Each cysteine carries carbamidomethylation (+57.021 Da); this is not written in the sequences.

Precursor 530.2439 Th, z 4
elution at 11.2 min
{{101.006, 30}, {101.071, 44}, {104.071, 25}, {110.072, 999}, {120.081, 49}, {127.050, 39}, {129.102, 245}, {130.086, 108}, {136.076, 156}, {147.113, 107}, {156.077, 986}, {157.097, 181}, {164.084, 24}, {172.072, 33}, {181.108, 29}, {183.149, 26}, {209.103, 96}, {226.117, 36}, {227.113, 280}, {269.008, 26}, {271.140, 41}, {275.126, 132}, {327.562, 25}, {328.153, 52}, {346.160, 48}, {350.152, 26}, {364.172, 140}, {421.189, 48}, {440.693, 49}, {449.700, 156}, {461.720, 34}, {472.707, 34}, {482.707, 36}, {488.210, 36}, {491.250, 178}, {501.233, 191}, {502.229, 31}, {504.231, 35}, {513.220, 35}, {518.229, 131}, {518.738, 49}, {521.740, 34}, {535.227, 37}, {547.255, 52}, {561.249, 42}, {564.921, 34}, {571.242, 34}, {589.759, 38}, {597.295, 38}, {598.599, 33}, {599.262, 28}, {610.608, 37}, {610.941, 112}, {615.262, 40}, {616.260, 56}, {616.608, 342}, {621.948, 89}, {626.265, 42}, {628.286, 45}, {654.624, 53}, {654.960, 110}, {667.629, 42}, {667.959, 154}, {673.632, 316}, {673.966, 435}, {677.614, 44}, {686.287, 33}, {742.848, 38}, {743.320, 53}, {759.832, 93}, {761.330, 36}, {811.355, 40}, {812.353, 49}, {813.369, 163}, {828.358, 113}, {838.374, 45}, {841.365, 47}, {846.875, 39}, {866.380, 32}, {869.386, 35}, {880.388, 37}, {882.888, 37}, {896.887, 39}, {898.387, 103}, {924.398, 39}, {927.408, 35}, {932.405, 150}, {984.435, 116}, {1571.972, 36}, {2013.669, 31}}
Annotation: 156.08 y1+ | 227.11 y2+ | 364.17 y3+ | 501.23 y4+ | 616.26 y5+ | 841.37 y7+ | 421.19 y7++ | 898.39 y8+ | 449.70 y8++ | 518.23 y9++ | 626.27 y11++ | 616.61 y16+++ | 654.62 y17+++ | 673.63 y18+++ | 157.10 b2+ | 271.14 b3+ | 654.96 b18+++ | 209.10 y2-H2O+ | 346.16 y3-H2O+ | 742.85 b14-H2O++ | 869.39 b16-NH3++ | 129.10 a2+ | 172.07 internal-GN | 226.12 internal-PQ | 275.13 internal-HH | 488.21 internal-DRDT | 597.30 internal-PLDRD | 615.26 internal-PQN(deam)HH | 101.07 imm. Q | 110.07 imm. H | 673.97 y18+++ M+1
Match: VGNPLDRDTDHGPQN(deam)HHAH (confidence 0.98)
Error: +2.0 ppm; Share of listed intensity explained: 63%; Cleavages seen: 12 of 18; Organism: Homo sapiens; Observed mass: 2116.946 Da

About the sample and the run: Origin (species): Homo sapiens. Recorded for this sample: method: Q Exactive, LC-MS/MS. MS2 fragmentation method: HCD.